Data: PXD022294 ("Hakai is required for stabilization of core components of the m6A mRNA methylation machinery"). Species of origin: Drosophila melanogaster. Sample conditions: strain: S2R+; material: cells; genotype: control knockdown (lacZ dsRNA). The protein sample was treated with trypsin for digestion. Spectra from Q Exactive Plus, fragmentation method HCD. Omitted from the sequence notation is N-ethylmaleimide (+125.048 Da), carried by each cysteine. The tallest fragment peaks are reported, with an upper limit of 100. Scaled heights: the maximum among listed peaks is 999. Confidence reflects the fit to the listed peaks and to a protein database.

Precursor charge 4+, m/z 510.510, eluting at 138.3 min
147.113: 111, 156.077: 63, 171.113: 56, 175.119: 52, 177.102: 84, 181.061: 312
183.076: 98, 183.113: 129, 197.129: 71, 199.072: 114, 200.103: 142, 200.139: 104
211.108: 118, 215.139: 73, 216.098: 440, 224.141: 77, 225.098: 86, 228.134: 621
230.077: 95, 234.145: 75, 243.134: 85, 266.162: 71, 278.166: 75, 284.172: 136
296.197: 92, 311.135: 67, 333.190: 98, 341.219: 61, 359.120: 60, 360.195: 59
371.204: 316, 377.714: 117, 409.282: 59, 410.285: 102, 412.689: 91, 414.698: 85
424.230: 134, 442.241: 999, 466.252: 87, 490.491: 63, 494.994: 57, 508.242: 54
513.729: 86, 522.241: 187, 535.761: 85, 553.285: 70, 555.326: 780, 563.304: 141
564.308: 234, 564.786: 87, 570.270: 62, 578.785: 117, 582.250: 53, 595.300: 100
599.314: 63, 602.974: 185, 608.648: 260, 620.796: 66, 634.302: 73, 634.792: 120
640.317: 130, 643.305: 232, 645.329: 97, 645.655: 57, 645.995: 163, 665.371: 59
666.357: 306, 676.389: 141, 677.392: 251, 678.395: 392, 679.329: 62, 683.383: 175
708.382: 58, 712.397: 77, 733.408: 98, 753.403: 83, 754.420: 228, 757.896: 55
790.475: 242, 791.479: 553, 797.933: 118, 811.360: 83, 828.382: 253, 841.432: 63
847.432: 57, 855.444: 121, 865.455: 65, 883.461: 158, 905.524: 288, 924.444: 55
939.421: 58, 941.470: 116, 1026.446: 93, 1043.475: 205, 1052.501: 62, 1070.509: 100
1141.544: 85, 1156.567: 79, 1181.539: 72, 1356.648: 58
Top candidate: SQNDELRAEIEAQIASHK
Probability correct: 0.99
PTMs: none | Chemical formula: C84H139N27O32 | Intensity explained: 49% | Bonds covered: 14 of 17 | Source protein: Transport and Golgi organization protein 1 (Tango1, Q9VMA7) | Organism: Drosophila melanogaster
Annotation:
y4 442.241
y5 555.326
b2 216.098
y3 371.204
y6-NH3 666.357
y16^3+ 608.648
b11^2+ 643.305
y7 754.420
b9 1043.475
b9^2+ 522.241
y6 683.383
y8 883.461
int. AQ 200.103
y10^2+ 563.304
y2 284.172
y4-H2O 424.230
y15^2+ 855.444
b11-NH3^2+ 634.792
y14^2+ 797.933
b10^2+ 578.785
y7^2+ 377.714
b2-NH3 199.072
y1 147.113
y6-H2O^2+ 333.190
y13^2+ 733.408
int. ND 230.077
b9-NH3 1026.446
b9-NH3^2+ 513.729
int. SH 225.098
int. EL 243.134
y3-H2O^2+ 177.102
b10 1156.567
y5^2+ 278.166
int. EL-CO 215.139
b11-H2O^2+ 634.302
y2-H2O 266.162
y8-H2O 865.455
b10-NH3^2+ 570.270
int. NDE 359.120
y6-H2O 665.371
b12 1356.648